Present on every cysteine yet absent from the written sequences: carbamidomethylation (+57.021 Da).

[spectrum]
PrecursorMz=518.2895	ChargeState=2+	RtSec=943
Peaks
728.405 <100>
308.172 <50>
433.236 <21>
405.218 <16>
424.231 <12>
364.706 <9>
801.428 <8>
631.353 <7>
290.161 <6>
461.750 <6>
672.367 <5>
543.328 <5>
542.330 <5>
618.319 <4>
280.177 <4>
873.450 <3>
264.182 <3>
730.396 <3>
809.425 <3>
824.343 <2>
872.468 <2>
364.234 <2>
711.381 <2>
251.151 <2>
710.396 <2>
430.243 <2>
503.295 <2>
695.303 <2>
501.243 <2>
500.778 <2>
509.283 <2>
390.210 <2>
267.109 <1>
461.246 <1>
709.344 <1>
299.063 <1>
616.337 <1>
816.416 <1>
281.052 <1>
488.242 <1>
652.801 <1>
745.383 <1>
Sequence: LGHPIGASGAR, probability 0.99
PTMs: none
Theoretical neutral mass: 1034.5621 Da
Precursor error: +2.2 ppm
Intensity explained: 73%
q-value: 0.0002
Protein match: acetyl-CoA C-acetyltransferase (MXAN_3791, Q1D5V0)
Observed mass: 1034.564 Da
Peptide ends: one end was not made by the enzyme
Order not fixed by the main ion series: I5-G6, S8-R11
Fragment matches: 390.210 y4, 461.246 y5, 631.353 y7, 728.405 y8, 364.706 y8++, 433.236 y9++, 461.750 y10++, 308.172 b3, 501.243 y6-NH3, 710.396 y8-H2O, 711.381 y8-NH3, 424.231 y9-H2O++, 290.161 b3-H2O, 280.177 a3, 509.283 parent-H2O++

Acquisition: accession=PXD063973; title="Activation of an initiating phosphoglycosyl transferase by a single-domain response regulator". The sample was sourced from Myxococcus xanthus DK 1622. Experimental condition: strain: DK1622 background; material: cells. Proteins were cut into peptides with trypsin. Instrument: Orbitrap Exploris 480 (fragmentation by HCD).